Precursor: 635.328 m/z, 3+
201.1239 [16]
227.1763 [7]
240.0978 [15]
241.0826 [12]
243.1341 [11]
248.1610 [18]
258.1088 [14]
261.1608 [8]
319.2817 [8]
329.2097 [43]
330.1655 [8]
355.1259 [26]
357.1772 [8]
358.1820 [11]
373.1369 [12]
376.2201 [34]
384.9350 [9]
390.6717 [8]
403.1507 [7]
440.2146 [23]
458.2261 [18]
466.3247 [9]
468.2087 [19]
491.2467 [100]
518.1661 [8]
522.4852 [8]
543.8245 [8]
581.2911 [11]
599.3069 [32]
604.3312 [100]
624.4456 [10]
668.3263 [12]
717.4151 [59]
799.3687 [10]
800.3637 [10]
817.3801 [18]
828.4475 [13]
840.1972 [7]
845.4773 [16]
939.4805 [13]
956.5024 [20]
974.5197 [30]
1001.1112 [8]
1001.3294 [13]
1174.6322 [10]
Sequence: EENILMSIEQLLN(+0.98)GATK
Certainty: 99%
Mods: deamidation on N13; Bond coverage: 11 of 16; Protein match: Nucleoporin NIC96 (NIC96, P34077); Location: 118-134; Organism: Saccharomyces cerevisiae
Interpreted peaks:
| m/z | ion |
|---|---|
| 201.12 | internal SI |
| 227.18 | internal IL |
| 240.10 | internal EQ-H2O |
| 241.08 | b2-H2O |
| 243.13 | internal IE |
| 248.16 | y2 |
| 258.11 | internal EQ |
| 330.17 | internal SIE |
| 355.13 | b3-H2O |
| 357.18 | internal ENI |
| 373.14 | b3 |
| 376.22 | y4 |
| 458.23 | internal SIEQ |
| 468.21 | b4-H2O |
| 491.25 | y5 |
| 581.29 | b5-H2O |
| 599.31 | b5 |
| 604.33 | y6 |
| 717.42 | y7 |
| 799.37 | b7-H2O |
| 817.38 | b7 |
| 828.45 | y8-NH3 |
| 845.48 | y8 |
| 956.50 | y9-H2O |
| 974.52 | y9 |
| 1174.63 | y11 |

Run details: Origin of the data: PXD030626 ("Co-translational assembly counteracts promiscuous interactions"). Organism of origin: Saccharomyces cerevisiae. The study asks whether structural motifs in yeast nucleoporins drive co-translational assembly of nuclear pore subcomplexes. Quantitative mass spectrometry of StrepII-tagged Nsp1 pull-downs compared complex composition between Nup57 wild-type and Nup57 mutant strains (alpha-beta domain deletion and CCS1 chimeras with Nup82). Cleaved with trypsin. Mass spectrometer: Orbitrap Fusion Lumos. Fragment m/z values are singly charged equivalents where a charge could be assigned, and as recorded otherwise.